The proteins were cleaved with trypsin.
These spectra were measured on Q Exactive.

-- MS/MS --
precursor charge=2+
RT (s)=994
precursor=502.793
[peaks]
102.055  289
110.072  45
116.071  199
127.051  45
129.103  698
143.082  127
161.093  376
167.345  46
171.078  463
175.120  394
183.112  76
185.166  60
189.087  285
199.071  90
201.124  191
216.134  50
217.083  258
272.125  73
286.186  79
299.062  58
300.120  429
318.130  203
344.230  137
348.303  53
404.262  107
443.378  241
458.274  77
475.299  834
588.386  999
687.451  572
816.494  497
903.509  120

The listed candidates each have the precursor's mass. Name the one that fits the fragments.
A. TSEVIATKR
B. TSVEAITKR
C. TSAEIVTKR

A (TSEVIATKR). Tally of matched b and y ions: 9 for A, 6 for B and 5 for C.

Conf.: very strong, 99%
Ion assignments:
175.120	y1
404.262	y3
475.299	y4
588.386	y5
687.451	y6
344.230	y6++
816.494	y7
189.087	b2
318.130	b3
286.186	y2-NH3
458.274	y4-NH3
171.078	b2-H2O
300.120	b3-H2O
161.093	a2
199.071	internal SE-H2O
217.083	internal SE
102.055	immonium E